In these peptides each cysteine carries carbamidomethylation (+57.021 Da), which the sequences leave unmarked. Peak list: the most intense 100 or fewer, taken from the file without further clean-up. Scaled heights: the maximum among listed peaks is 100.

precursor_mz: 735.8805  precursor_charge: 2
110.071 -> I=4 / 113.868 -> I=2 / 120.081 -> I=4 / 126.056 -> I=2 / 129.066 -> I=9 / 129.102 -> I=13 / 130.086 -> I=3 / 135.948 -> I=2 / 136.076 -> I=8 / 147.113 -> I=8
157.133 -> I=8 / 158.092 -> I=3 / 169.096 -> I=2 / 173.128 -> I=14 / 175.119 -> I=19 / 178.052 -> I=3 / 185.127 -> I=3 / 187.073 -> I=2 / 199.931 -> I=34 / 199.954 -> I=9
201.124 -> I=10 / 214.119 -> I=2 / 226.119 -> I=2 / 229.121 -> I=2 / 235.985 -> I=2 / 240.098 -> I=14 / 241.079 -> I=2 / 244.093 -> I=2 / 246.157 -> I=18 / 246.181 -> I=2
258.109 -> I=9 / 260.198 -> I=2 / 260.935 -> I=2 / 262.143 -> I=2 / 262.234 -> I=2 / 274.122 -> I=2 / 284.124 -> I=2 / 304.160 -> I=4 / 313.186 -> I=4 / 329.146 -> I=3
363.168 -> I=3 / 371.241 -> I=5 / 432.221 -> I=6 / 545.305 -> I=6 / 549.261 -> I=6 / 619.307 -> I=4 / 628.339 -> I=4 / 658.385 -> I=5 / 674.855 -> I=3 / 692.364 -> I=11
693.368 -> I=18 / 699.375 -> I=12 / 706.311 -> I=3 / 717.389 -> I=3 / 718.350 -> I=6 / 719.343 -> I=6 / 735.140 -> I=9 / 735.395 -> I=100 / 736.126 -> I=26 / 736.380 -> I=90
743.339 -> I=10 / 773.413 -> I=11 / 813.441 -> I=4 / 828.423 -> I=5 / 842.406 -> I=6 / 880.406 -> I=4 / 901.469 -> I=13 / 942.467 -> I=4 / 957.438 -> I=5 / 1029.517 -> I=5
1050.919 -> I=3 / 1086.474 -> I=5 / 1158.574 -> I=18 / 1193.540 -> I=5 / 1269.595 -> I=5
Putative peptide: ALQEQQDIIQER - almost certain
Modified residues: none; Precursor error: -0.7 ppm; Matched intensity: 16%; Protein match: Nesprin-1 isoform X4 (LOC551356, A0A7M7SS90); Position in protein: 6538-6549; Neutral mass: 1469.746 Da; Order not shown by the fragments: A1-L2
Peak assignments:
175.119,y1
304.160,y2
432.221,y3
545.305,y4
658.385,y5
773.413,y6
901.469,y7
1029.517,y8
1158.574,y9
185.127,b2
313.186,b3
158.092,y1-NH3
1269.595,y10-NH3
157.133,a2

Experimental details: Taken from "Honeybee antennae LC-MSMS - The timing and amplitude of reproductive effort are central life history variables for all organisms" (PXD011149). Taxon: Apis mellifera. Peptides were produced with trypsin as the protease. Instrument used: Q Exactive.